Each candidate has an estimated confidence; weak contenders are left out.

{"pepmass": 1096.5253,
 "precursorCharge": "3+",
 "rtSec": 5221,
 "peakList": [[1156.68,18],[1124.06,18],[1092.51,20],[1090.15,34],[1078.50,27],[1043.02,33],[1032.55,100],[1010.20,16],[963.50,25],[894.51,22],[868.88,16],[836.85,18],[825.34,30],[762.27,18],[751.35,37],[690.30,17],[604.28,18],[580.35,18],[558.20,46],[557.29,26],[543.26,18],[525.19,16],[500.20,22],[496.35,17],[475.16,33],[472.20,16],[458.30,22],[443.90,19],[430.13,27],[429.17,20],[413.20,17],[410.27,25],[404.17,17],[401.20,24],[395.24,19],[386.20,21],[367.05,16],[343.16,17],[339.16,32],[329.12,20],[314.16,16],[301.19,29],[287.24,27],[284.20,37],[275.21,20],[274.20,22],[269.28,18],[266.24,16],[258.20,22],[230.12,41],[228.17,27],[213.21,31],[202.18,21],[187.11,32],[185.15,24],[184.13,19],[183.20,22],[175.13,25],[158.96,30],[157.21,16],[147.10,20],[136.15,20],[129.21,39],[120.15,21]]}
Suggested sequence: QTGC(cam)AGFGYVLDTVREPDKDDLVFEAEGAK (0.90)
Mods: carbamidomethylation on C4; Molecular formula: C143H219N37O50S; Calculated monoisotopic mass: 3286.5452 Da; Precursor mass error: +2.7 ppm; Share of listed intensity explained: 36%; Backbone bonds with an ion: 12 of 29; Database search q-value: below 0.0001; Measured neutral mass: 3286.554 Da
Fragment annotation: b6-NH3 = 558.20, b2 = 230.12, y7 = 751.35, y5 = 475.16, b4-NH3 = 430.13, y10 = 1078.50, b3 = 287.24, b6-H2O = 557.29, y9 = 963.50, b5-H2O = 500.20, a2 = 202.18, F immonium = 120.15, y4-H2O = 386.20, Y immonium = 136.15, y1 = 147.10, b4-H2O = 429.17, y3 = 275.21, y6 = 604.28, b8-NH3 = 762.27, y20^2+ = 1124.06, y4 = 404.17, y18^2+ = 1010.20, b16-H2O^2+ = 868.88

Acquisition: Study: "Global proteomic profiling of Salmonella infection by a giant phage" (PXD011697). Sample details: organism: Salmonella enterica serovar Typhimurium; material: cells; medium: M9CA medium with glucose. Cleavage enzyme: trypsin. The measurements were made on Orbitrap Fusion Lumos. MS2 resolution: low (0.5 m/z tolerance).